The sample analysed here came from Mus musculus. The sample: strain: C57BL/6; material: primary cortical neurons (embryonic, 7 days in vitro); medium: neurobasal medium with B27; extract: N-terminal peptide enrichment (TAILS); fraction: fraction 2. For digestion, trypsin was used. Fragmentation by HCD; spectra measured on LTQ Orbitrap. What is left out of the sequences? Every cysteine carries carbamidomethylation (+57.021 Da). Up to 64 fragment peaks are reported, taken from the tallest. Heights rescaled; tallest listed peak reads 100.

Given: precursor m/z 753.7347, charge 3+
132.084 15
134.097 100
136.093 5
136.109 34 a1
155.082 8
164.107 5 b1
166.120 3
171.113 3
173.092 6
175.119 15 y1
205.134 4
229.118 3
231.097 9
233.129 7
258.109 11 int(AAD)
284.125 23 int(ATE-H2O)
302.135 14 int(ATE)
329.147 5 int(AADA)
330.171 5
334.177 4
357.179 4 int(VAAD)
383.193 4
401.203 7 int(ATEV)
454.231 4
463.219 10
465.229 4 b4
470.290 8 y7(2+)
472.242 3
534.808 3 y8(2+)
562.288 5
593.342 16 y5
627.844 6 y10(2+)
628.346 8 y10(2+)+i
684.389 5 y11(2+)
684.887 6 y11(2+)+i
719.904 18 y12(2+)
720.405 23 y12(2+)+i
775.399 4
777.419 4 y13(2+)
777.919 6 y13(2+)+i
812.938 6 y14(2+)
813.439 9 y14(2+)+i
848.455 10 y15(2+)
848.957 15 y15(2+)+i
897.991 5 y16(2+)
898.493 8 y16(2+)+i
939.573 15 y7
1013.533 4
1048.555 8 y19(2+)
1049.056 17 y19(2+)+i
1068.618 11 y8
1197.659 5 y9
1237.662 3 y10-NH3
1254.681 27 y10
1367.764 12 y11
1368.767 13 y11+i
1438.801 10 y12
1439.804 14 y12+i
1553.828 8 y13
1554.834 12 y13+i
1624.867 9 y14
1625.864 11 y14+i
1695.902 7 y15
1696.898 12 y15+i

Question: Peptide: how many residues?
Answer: 20 amino acid residues.

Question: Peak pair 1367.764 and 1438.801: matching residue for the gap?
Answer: The peaks are 71.037 apart, matching alanine (A) with residue mass 71.037.

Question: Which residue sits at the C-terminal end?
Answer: R = arginine.

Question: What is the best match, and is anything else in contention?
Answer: [+32.0564]-MATEVAADALGEEWK[+32.0564]GYVVR
Probability: 0.90
Alternatives: none in contention

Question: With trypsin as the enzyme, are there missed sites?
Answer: Count: 0.